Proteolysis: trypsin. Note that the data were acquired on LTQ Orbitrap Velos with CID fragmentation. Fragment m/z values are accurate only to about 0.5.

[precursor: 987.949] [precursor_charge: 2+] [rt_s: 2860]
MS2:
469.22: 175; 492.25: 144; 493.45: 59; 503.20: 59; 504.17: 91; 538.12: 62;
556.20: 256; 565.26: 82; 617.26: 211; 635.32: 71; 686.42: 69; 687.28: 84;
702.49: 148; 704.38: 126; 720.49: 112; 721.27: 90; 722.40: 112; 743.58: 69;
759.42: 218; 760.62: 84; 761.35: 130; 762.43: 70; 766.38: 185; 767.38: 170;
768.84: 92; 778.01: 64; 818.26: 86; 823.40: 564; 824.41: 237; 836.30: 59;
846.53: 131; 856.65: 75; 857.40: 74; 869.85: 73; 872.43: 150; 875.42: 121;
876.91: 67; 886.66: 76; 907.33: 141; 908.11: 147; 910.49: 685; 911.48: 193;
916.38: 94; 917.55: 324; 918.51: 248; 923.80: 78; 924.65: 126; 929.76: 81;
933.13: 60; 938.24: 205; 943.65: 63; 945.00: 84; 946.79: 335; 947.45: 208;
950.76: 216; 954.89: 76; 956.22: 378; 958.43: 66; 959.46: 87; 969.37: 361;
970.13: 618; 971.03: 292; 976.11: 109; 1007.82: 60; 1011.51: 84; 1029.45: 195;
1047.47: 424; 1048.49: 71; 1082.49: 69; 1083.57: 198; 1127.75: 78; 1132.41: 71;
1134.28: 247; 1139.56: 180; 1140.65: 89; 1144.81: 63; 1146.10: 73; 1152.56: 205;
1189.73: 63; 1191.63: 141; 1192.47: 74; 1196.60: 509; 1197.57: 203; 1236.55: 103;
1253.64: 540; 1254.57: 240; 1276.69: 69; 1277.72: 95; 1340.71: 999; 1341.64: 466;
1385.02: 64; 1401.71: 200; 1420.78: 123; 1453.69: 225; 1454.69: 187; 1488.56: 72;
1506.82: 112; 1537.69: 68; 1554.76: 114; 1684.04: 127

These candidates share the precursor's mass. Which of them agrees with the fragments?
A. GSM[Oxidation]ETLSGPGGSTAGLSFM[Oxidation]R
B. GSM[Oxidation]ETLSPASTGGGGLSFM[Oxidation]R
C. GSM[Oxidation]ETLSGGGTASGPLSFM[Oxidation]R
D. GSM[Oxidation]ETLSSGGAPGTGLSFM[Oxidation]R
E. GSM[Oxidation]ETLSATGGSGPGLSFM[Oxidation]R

Which one? C, GSM[Oxidation]ETLSGGGTASGPLSFM[Oxidation]R. Matched b and y ion counts: 15 for A, 14 for B, 21 for C, 14 for D and 15 for E.

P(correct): 0.99
Interpreted peaks: 469.22 y3; 504.17 b5-H2O; 556.20 y4; 617.26 b6-H2O; 635.32 b6; 704.38 b7-H2O; 722.40 b7; 761.35 b8-H2O; 762.43 b8-H2O isotope; 766.38 y6; 778.01 y16++; 823.40 y7; 824.41 y7 isotope; 836.30 b9; 875.42 b10-H2O; 910.49 y8; 911.48 y8 isotope; 959.46 y19++; 1047.47 b12-H2O; 1082.49 y10; 1139.56 y11; 1140.65 y11 isotope; 1152.56 b13; 1191.63 b14-H2O; 1192.47 b14-H2O isotope; 1196.60 y12; 1197.57 y12 isotope; 1253.64 y13; 1254.57 y13 isotope; 1340.71 y14; 1341.64 y14 isotope; 1401.71 b16-H2O; 1453.69 y15; 1454.69 y15 isotope; 1488.56 b17-H2O; 1506.82 b17; 1537.69 y16-NH3; 1554.76 y16